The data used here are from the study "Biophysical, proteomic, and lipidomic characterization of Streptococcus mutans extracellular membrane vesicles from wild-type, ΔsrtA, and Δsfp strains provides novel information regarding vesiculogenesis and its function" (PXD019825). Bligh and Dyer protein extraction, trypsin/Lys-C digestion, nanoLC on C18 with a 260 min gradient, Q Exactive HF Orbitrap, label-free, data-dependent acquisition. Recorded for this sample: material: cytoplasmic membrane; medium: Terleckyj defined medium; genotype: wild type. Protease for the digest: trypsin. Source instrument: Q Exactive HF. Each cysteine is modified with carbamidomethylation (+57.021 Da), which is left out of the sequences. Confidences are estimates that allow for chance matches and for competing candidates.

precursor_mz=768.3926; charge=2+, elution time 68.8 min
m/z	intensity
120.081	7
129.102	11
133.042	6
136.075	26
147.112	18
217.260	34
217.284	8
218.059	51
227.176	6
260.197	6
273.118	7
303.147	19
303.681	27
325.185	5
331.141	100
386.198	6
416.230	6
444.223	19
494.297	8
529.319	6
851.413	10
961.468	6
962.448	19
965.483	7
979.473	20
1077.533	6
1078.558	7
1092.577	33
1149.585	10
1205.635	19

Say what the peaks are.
{"y1-H2O": 129.102, "a1": 133.042, "imm Y": 136.075, "y1": 147.112, "b2": 218.059, "internal LL": 227.176, "y2": 260.197, "a3": 303.147, "b3": 331.141, "a4": 416.230, "b4": 444.223, "y4": 494.297, "y7": 851.413, "y8-H2O": 961.468, "y8-NH3": 962.448, "y8": 979.473, "y9": 1092.577, "y10": 1205.635}

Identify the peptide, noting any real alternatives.
CGLLLQNQDAYLK - 0.90